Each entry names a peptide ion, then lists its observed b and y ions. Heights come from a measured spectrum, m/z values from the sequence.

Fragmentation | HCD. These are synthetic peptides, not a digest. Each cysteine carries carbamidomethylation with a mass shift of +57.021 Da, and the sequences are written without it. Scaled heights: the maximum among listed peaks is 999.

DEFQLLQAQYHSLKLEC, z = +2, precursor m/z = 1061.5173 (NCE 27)
179.048 682 y1
245.077 284 b2
392.145 292 b3
520.204 386 b4
549.270 294 y4
633.288 598 b5
746.372 284 b6
749.386 358 y6
886.445 213 y7
907.975 304 b15(2+)
939.483 237 y15(2+)
972.497 999 b16(2+)
1004.004 262 y16(2+)
1049.508 293 y8
1248.604 523 y10
1376.663 522 y11
1489.747 600 y12
1573.765 342 b13
1701.859 238 b14

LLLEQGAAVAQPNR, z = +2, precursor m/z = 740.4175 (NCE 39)
175.119 586 y1
227.175 999 b2
289.162 41 y2
340.259 95 b3
386.215 585 y3
469.302 61 b4
514.273 173 y4
585.310 535 y5
684.379 340 y6
755.416 497 y7
826.453 265 y8
883.474 901 y9
1011.533 507 y10
1140.576 414 y11
1253.660 201 y12

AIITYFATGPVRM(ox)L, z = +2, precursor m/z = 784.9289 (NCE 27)
132.102 5 y1
185.128 753 b2
279.137 133 y2
298.213 397 b3
395.218 12 y7(2+)
399.260 472 b4
430.737 6 y8(2+)
435.238 312 y3
504.271 48 y9(2+)
562.324 140 b5
585.802 53 y10(2+)
631.360 550 y5
636.326 49 y11(2+)
645.864 14 b12(2+)
688.381 973 y6
692.868 62 y12(2+)
709.392 129 b6
719.382 15 b13(2+)
780.429 83 b7
789.429 794 y7
860.466 795 y8
881.477 49 b8
938.498 18 b9
1007.534 999 y9
1035.551 5 b10
1134.619 11 b11
1170.598 456 y10
1271.645 526 y11
1290.720 72 b12
1384.729 130 y12

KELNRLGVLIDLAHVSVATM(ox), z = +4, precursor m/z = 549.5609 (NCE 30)
166.053 999 y1
267.101 139 y2
338.138 23 y3
455.777 27 b8(2+)
485.272 14 b4
512.319 56 b9(2+)
524.979 112 b14(3+)
558.002 81 b15(3+)
568.861 27 b10(2+)
587.012 243 b16(3+)
620.035 58 b17(3+)
626.375 54 b11(2+)
643.714 190 b18(3+)
677.397 56 b19(3+)
718.435 75 b13(2+)
786.965 40 b14(2+)
836.499 42 b15(2+)
910.547 27 b8
929.549 40 b17(2+)
965.068 52 b18(2+)

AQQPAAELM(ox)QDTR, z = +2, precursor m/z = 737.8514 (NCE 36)
175.119 139 y1
200.103 999 b2
276.167 956 y2
328.162 241 b3
390.189 11 y6(2+)
391.194 61 y3
519.252 123 y4
574.274 81 y10(2+)
666.288 164 y5
779.372 249 y6
908.414 165 y7
979.451 181 y8
1050.488 162 y9
1147.541 664 y10
1275.600 41 y11